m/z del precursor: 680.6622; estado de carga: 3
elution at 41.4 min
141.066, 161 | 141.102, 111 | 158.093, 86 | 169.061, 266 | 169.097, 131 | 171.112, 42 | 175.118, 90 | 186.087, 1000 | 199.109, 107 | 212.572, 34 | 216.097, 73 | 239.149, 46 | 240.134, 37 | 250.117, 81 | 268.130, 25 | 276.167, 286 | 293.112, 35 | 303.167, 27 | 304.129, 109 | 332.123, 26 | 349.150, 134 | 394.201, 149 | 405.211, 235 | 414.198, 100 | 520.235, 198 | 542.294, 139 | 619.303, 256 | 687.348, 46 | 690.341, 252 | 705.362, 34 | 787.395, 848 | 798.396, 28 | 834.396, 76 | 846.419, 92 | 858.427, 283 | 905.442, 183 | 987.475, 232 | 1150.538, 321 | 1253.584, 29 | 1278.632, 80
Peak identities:
175.12 y(1) +R
276.17 y(2) +T
405.21 y(3) +E
520.24 y(4) +D
619.30 y(5) +V
690.34 y(6) +A
787.40 y(7) +P
394.20 y(7)++
858.43 y(8) +A
987.48 y(9) +E
1150.54 y(10) +Y
1278.63 y(11) +K
846.42 y(15)++
186.09 b(2) +AN
349.15 b(3) +Y
1253.58 b(11)
169.06 b(2)-NH3
332.12 b(3)-NH3
158.09 a(2)
141.10 internal AP-CO
169.10 internal AP
171.11 internal AV
199.11 internal PT
216.10 internal SQ
240.13 internal APA
293.11 internal YE
414.20 internal PTSQ
542.29 internal PTSQK
705.36 internal PTSQKY
Call: ANYPTSQKYEAPAVDETR, probability 99%
Precursor error: +2.5 ppm | Explained intensity: 87% | Cleavages seen: 13 of 17 | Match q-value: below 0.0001 | Neutral mass: 2038.965 Da | Residues the ladder does not order: A1-N2, P4-Q7

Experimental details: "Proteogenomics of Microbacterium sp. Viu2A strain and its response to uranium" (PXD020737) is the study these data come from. This one is from Microbacterium sp. The sample: strain: Viu2A. The proteins were cleaved with trypsin. The data come from Q Exactive HF.